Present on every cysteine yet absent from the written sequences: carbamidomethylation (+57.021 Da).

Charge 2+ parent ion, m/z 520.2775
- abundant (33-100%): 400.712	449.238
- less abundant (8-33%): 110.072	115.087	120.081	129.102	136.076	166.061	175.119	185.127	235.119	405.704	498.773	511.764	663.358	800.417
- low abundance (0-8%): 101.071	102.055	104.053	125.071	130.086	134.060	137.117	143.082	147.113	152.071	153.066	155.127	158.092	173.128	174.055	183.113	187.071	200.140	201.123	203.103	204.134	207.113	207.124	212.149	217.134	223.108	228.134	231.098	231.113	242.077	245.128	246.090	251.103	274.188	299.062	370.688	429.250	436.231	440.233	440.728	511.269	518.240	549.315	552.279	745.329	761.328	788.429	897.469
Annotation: 175.119 [y1 +R], 436.231 [y3 +NF], 549.315 [y4 +I], 663.358 [y5 +N], 800.417 [y6 +H], 400.712 [y6 2+], 897.469 [y7 +P], 449.238 [y7 2+], 143.082 [b1 +[Carbamyl]-V], 158.092 [y1-NH3], 440.728 [y7-NH3 2+], 115.087 [a1], 511.269 [precursor-H2O 2+], 511.764 [precursor-NH3 2+], 200.140 [int NI-CO], 207.124 [int PH-CO], 228.134 [int NI], 235.119 [int PH], 110.072 [Imm-H], 120.081 [Imm-F]
Proposed peptide: [Carbamyl]-VPHNINFR 99%
PTMs: carbamylation on the N-terminus; Molecular formula: C46H70N16O12; Mass error: +4.4 ppm; Intensity explained: 60%; Bond coverage: 6 of 7; Organism: Homo sapiens; Observed mass: 1038.540 Da; Residues whose order the peaks leave open: N6-F7

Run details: Taxon: Homo sapiens. Experimental condition: material: cells; strain: 143B.TK- and its rho0 derivative (mixed); method: SILAC labelling, Q Exactive; silac mix: rho0 cells versus parental 143B.TK- cells. Proteins were subjected to digestion with trypsin. Fragmentation: HCD.